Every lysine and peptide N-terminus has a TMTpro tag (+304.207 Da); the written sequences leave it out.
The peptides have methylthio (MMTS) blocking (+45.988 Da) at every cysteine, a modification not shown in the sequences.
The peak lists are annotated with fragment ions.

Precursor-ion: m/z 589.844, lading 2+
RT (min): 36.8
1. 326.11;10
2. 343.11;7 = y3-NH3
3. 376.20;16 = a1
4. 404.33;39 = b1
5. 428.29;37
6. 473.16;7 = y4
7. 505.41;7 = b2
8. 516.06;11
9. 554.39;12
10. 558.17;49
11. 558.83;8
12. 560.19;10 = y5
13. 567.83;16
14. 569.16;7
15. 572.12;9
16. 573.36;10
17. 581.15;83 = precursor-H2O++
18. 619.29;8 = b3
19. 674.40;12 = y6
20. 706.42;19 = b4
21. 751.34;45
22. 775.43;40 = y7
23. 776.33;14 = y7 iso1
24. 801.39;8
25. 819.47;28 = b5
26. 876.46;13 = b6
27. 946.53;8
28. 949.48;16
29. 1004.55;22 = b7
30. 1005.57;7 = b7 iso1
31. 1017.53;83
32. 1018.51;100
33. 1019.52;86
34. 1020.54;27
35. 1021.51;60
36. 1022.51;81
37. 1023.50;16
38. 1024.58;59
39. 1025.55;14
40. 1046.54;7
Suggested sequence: VTNSLGQR - firm
PTMs: only the fixed ones
Molecular formula: C43[13C]7H88N14[15N]2O16
Bond coverage: 7 of 7
Observed mass: 1177.673 Da

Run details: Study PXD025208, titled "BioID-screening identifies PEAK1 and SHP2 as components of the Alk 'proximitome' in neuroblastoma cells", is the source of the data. The specimen is from Homo sapiens. Experimental condition: strain: neuroblastoma cell line expressing inducible ALK-BirA*; material: cells; extract: streptavidin pull-down of biotinylated proteins. The proteins underwent trypsin digestion. These are CID spectra acquired on Orbitrap Fusion Lumos. Fragment tolerance: 0.5 m/z.